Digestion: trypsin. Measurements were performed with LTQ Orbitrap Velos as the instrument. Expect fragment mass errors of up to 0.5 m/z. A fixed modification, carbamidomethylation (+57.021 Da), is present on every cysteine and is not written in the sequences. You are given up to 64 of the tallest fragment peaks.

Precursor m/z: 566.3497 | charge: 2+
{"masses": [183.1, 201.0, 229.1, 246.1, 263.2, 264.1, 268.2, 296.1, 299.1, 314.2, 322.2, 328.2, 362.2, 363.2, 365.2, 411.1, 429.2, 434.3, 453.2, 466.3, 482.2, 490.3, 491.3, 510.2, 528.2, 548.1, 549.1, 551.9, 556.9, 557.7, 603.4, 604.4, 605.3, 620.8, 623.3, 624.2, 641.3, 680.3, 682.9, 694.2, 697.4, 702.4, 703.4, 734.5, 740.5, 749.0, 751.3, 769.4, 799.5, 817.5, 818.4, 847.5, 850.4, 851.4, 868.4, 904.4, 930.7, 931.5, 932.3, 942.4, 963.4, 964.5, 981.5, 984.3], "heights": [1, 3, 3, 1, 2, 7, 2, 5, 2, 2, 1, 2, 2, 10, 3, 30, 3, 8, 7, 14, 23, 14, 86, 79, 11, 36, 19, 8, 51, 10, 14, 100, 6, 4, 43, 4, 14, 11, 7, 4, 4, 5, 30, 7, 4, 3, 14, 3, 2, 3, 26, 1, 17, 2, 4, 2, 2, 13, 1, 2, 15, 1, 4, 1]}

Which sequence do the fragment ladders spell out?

The precursor's neutral mass is 1130.685 Da, given m/z 566.3497 and charge 2+.

y series, read from the C-terminus, starting from water plus a proton (19.018):
y2 264.1: +245.1 = a gap that may be M + N (this step gives no order)
y3 363.2: +99.1 = V
y4 434.3: +71.1 = A
y5 491.3: +57.0 = G
y6 604.4: +113.1 = L/I
y7 703.4: +99.0 = V
y8 818.4: +115.0 = D
y9 931.5: +113.1 = L/I
From the end of the y ladder to the whole peptide (MH+): 200.2 = a gap that may be A + E, or L/I + S, or T + V (this step gives no order)

b series, read from the N-terminus, beginning at a proton (1.007):
b2 201.0: +200.0 = a gap that may be A + E, or L/I + S, or T + V (this step gives no order)
b3 314.2: +113.2 = L/I
b4 429.2: +115.0 = D
b5 528.2: +99.0 = V
b6 641.3: +113.1 = L/I
b 769.4: +128.1 = a gap that may be K/Q, or A + G (this step gives no order)
b 868.4: +99.0 = V
b 981.5: +113.1 = L/I
Beyond the last b ion, up to the whole peptide (MH+, less water): 132.2 = a gap, left open

Sequence with mass gaps: (200.0 Da)LDVLGAVL(132.2 Da). Mass does not tell L from I, so L stands for either.

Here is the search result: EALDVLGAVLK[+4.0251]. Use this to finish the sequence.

EA accounts for the 200.0 gap (calc. 200.080).
K[+4.0251] accounts for the 132.2 gap (calc. 132.120).
Whole peptide: calculated 1130.685 Da, measured 1130.685.

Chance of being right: 0.99
Labelled peaks:
201.0	b2
264.1	y2
296.1	b3-H2O
314.2	b3
363.2	y3
411.1	b4-H2O
429.2	b4
434.3	y4
466.3	y9++
491.3	y5
510.2	b5-H2O
528.2	b5
556.9	precursor-H2O++
604.4	y6
605.3	y6 isotope
623.3	b6-H2O
624.2	b6-H2O isotope
641.3	b6
680.3	b7-H2O
703.4	y7
751.3	b8-H2O
769.4	b8
818.4	y8
850.4	b9-H2O
851.4	b9-H2O isotope
868.4	b9
931.5	y9
963.4	b10-H2O
964.5	b10-H2O isotope
981.5	b10